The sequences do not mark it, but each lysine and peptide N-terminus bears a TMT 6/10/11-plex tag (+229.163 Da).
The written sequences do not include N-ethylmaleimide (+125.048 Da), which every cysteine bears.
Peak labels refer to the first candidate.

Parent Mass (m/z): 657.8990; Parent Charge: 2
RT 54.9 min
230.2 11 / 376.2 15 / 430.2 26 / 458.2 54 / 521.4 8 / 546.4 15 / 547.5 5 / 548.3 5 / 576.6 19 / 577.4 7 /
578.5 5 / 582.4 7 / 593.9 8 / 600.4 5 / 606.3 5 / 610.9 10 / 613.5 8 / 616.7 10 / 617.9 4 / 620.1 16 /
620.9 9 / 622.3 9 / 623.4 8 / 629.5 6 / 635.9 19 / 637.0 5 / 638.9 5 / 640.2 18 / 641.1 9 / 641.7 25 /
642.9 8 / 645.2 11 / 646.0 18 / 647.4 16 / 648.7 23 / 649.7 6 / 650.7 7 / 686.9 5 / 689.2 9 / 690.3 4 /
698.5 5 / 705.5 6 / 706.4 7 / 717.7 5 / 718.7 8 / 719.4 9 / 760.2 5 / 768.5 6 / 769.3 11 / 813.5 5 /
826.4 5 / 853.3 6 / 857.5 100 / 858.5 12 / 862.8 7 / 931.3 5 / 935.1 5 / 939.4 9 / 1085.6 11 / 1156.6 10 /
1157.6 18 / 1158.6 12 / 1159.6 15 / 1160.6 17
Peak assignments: 376.2 = y1, 430.2 = a1, 458.2 = b1, 546.4 = y3, 547.5 = y3 isotope, 629.5 = y4-H2O, 640.2 = a3, 647.4 = y4, 648.7 = prec-H2O^2+, 769.3 = b4, 826.4 = b5, 857.5 = y6, 858.5 = y6 isotope, 939.4 = b6
Potential peptides:
#1 CPLTGLK - 99%
Precursor error: +3.9 ppm | Protein's organism: Mus musculus | Measured neutral mass: 1313.783 Da | Order not fixed by the main ion series: P2-L3

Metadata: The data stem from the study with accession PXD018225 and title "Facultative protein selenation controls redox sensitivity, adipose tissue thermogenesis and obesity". Sample from Mus musculus. The peptides result from digestion with trypsin. Mass spectrometer LTQ Orbitrap Velos, fragmentation CID. Low-resolution MS/MS; allow 0.5 m/z on fragment masses.